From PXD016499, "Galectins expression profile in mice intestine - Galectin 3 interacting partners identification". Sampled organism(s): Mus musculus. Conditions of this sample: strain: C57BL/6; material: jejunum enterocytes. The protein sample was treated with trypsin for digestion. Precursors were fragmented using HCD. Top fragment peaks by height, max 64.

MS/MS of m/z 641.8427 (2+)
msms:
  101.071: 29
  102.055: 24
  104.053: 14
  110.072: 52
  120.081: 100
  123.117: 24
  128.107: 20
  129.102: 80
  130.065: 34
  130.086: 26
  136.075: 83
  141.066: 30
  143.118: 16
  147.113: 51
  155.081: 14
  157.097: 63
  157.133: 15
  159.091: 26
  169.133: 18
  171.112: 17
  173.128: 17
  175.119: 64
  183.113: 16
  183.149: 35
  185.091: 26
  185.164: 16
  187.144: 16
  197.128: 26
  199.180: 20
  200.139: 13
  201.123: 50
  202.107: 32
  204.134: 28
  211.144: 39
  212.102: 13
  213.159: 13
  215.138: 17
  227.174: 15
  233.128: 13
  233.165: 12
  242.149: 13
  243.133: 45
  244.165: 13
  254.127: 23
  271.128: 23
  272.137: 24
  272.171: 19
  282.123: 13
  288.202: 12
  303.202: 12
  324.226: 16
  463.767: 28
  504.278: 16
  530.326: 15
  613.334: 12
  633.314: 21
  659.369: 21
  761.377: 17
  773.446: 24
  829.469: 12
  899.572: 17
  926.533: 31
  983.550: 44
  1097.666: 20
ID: [+42.0106]-AWGPGLEGGIVGK (prob. 0.85)
Modifications: acetylation on the N-terminus | Precursor mass error: -0.7 ppm | Bond coverage: 8 of 12 | Protein match: Filamin-A (Flna, Q8BTM8) | Precursor neutral mass: 1281.671 Da
Interpreted peaks: 102.06 imm E; 129.10 y1-H2O; 130.09 y1-NH3; 147.11 y1; 159.09 imm W; 204.13 y2; 272.14 a2; 282.12 b2-H2O; 303.20 y3; 463.77 y10++; 530.33 y6; 659.37 y7; 829.47 y9; 926.53 y10; 983.55 y11